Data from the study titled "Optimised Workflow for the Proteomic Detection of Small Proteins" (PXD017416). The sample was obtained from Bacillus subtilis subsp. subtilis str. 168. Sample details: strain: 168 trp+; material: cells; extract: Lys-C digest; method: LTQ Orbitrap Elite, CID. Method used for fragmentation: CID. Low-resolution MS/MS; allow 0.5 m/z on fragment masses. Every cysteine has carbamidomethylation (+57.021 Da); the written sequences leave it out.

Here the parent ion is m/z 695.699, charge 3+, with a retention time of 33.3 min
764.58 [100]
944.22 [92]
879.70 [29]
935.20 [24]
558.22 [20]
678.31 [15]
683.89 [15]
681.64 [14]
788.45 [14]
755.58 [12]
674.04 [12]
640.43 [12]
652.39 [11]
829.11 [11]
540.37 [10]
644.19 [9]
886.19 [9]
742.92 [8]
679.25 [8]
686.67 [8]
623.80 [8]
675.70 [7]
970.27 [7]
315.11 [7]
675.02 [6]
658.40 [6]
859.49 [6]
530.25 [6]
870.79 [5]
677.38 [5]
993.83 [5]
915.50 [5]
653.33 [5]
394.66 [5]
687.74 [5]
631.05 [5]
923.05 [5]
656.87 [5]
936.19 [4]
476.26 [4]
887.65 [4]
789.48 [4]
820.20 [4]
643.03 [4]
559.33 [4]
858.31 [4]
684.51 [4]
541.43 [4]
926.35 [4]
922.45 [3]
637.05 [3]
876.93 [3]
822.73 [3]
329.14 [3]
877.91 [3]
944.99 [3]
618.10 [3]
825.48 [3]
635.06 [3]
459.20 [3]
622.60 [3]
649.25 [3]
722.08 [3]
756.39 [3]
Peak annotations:
y3	315.11
y6	644.19
y8	788.45
y9	859.49
y16++	764.58
y17++	829.11
y18++	879.70
y19++	944.22
b5	558.22
b8	825.48
b18++	886.19
y14-H2O++	678.31
y16-H2O++	755.58
b13-H2O++	640.43
b14-H2O++	683.89
b5 iso1	559.33
y8 iso1	789.48
Plausible peptides:
1. VVETEPGIKGDTASGGTK(carb)PAK (confidence 60%)
2. VVETEPGIK(carb)GDTASGGTKPAK (confidence 5%)